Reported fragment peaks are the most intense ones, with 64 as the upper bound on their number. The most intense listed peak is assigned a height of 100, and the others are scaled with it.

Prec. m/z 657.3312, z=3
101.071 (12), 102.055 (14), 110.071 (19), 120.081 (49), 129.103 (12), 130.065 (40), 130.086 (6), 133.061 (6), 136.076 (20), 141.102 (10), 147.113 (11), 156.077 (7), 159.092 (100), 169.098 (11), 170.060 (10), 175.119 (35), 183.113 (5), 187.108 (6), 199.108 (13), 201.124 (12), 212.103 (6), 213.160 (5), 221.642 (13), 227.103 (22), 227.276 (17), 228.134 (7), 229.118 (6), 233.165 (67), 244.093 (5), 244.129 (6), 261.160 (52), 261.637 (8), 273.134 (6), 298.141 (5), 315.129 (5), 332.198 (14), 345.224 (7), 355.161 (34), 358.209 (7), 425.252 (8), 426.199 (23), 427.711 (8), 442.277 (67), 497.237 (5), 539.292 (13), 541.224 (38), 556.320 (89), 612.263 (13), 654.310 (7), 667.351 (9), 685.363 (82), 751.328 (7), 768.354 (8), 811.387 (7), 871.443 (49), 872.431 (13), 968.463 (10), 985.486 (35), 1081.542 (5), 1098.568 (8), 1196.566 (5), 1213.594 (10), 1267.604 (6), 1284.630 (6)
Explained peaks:
101.071 imm. Q
102.055 imm. E
120.081 imm. F
141.102 internal AP-CO
159.092 imm. W
169.098 internal AP
175.119 y1
199.108 internal PE-CO
201.124 internal DL-CO
212.103 internal NP
221.642 y4++
227.103 internal PE
228.134 internal LN
229.118 internal DL
233.165 a2
244.093 internal EN
261.160 b2
298.141 internal APE
315.129 internal QAD
332.198 b3
345.224 y3
355.161 internal PEQ
425.252 y4-NH3
426.199 internal APEQ
427.711 y7-NH3++
442.277 y4
539.292 y5-NH3
541.224 internal PEQAD
556.320 y5
654.310 internal PEQADL
667.351 y6-H2O
685.363 y6
811.387 y14-NH3++
871.443 y7
985.486 precursor++
1098.568 y9
1196.566 y10-NH3
1213.594 y10
1267.604 b11-H2O
1284.630 y11
Proposed peptides:
- LFAPEQADLNWENPAVR 99%
PTMs: none
Matched intensity: 79%
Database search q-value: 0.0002
Cleavage: one end was not made by the enzyme
Residues the ladder does not order: L1-F2, P4-Q6, L9-N10, A15-V16

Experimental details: The protease used was trypsin. Fragmentation = HCD.